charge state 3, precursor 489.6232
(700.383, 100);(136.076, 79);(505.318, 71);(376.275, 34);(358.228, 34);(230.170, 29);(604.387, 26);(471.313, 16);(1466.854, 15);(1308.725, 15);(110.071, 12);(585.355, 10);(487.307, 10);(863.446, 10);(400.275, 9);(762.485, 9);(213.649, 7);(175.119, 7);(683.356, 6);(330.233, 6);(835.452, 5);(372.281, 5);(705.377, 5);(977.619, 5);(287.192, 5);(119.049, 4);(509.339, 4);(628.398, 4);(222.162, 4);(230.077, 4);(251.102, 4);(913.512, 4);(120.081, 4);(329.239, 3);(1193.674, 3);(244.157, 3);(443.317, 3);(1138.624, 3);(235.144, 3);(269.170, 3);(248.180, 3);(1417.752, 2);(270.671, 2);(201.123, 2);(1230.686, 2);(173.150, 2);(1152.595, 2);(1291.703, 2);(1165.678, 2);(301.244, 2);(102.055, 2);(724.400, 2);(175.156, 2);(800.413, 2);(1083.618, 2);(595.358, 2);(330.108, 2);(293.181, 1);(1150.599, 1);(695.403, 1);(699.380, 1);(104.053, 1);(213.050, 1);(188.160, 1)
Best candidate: [+229.1629]-VFNDMK[+229.1629]VR (confidence 0.90)
Formula: C60[13C]8H113N15[15N]2O16S | Theoretical neutral mass: 1465.8481 Da | Error: -0.2 ppm | Bonds covered: 4 of 7 | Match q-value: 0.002
Peak labels: 104.05 Imm-M; 120.08 Imm-F; 175.12 y_1+; 230.17 cleaved tag; 301.24 a_1+; 329.24 b_1+; 705.38 b_4+; 762.49 y_4+; 1138.62 y_7+; 1165.68 a_6+; 1193.67 b_6+; 1466.85 precursor+

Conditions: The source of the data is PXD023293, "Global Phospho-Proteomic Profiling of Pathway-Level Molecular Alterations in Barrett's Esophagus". The sample is from Homo sapiens. Recorded for this sample: material: esophageal biopsy; multiplexed: Barrett's esophagus, paired adjacent normal and non-Barrett's control biopsies. Protease used: trypsin. Which instrument? Q Exactive HF-X. Processing: isotope clusters collapsed and converted to charge 1; other peaks left as measured.